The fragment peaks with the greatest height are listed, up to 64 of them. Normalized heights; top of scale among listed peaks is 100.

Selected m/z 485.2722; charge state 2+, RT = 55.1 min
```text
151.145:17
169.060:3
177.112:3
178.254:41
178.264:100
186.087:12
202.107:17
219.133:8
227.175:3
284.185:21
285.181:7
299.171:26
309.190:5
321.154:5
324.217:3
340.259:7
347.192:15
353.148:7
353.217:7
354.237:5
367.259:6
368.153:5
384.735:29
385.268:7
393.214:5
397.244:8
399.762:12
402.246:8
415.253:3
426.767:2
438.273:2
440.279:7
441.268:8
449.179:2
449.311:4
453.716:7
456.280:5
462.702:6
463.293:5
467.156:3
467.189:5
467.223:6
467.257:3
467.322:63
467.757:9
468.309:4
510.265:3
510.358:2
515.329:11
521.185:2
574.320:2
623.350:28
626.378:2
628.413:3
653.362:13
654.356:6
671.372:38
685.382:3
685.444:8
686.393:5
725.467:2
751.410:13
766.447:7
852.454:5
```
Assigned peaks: 219.133 = y2, 347.192 = y3, 574.320 = y5, 671.372 = y6, 186.087 = b2, 299.171 = b3, 510.265 = b5, 623.350 = b6, 751.410 = b7, 852.454 = b8, 653.362 = y6-H2O, 766.447 = y7-H2O, 169.060 = b2-NH3, 438.273 = int. LPNL
Candidate: GQLPNLQTV
ID confidence: near certain
Not ruled out: -
Theoretical neutral mass: 968.5291 Da
Intensity explained: 25%
Bond coverage: 7 of 8
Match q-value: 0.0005
Observed mass: 968.530 Da
Residues the ladder does not order: G1-Q2

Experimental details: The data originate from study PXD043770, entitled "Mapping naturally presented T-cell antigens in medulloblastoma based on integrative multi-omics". Sample organism: Homo sapiens. The sample: material: brain tumor tissue; clinical group: medulloblastoma; extract: HLA class I immunoprecipitation (W6/32). Digestion enzyme: none used. Instrument: Orbitrap Fusion Lumos (fragmentation by CID).